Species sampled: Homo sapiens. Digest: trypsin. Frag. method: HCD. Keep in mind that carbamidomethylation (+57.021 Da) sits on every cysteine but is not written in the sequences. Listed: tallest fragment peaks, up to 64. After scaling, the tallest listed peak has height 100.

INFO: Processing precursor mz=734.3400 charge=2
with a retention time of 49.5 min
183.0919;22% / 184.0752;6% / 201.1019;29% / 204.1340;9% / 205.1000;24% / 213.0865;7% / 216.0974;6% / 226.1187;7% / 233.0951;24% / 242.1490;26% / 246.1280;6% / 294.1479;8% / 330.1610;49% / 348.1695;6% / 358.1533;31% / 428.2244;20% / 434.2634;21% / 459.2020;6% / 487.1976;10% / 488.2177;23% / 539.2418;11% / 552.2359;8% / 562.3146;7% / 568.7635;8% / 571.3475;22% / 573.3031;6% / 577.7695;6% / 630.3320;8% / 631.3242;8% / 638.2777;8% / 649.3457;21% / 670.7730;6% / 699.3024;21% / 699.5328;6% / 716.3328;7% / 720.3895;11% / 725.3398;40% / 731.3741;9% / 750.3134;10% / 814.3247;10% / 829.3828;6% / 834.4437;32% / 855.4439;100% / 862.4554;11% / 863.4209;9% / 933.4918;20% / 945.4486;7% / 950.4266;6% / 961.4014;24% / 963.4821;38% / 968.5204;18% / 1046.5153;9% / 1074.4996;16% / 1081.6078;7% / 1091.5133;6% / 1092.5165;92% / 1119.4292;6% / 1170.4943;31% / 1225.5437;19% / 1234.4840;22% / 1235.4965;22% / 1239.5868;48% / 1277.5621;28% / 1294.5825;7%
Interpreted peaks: 434.2634 [y4]; 562.3146 [y5 +Q]; 649.3457 [y6 +S]; 720.3895 [y7 +A]; 834.4437 [y8 +N]; 963.4821 [y9 +E]; 1092.5165 [y10 +E]; 1239.5868 [y11 +F]; 945.4486 [y9-H2O]; 1074.4996 [y10-H2O]; 358.1533 [b2-H2O]; 487.1976 [b3-H2O]; 201.1019 [a1]; 348.1695 [a2]; 725.3398 [parent-H2O(2+)]
Leading candidate: (+42.01)-WFEENASQSTVK - 99%
PTMs: acetylation on the N-terminus; Formula: C65H94N16O23; Calculated monoisotopic mass: 1466.6678 Da; Bonds covered: 8 of 11; Source protein: Interleukin enhancer-binding factor 2 (ILF2, Q12905); Precursor neutral mass: 1466.665 Da; Stretches of unproven order: S9-K12